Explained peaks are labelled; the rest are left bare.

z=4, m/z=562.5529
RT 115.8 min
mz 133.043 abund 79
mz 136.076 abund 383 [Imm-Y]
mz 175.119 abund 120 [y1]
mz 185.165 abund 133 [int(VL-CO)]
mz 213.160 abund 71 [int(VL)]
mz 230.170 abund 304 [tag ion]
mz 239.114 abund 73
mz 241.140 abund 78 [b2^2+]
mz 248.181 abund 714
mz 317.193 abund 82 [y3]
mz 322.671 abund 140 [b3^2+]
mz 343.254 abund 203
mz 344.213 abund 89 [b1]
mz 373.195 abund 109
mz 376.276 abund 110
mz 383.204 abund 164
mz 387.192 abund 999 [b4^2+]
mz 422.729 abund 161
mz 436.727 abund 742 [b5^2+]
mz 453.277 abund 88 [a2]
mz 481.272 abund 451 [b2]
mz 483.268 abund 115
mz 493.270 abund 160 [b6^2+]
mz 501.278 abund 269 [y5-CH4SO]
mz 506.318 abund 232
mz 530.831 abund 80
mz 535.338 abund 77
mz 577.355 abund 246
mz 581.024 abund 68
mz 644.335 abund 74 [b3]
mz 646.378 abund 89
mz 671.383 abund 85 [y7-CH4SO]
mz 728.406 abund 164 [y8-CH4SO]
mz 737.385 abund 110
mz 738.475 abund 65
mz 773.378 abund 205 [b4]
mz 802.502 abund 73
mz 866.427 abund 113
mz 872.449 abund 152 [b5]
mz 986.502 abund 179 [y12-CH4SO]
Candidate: (tmt)-NHYEVLVLGGGSGGITM(ox)AAR
Probability correct: 90%
Other candidates: none close
Molecular formula: C94[13C]4H160N27[15N]O30S
Intensity explained: 63%
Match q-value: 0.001
Source protein: Sulfide:quinone oxidoreductase, mitochondrial (SQOR, Q9Y6N5)
Position in protein: 42-61
Species: Homo sapiens
Neutral mass: 2246.182 Da

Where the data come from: The specimen is from Homo sapiens. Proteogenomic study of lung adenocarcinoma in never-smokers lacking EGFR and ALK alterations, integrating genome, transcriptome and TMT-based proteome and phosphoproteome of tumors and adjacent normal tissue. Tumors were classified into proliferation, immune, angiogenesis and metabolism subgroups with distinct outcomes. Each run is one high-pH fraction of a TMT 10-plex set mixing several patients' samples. Recorded for this sample: material: lung tissue; clinical group: never-smoker lung adenocarcinoma without EGFR or ALK alteration; extract: tryptic peptides, high-pH reversed-phase fraction, global proteome; fraction: 4. Protein cleavage by trypsin. Setup: Q Exactive, HCD.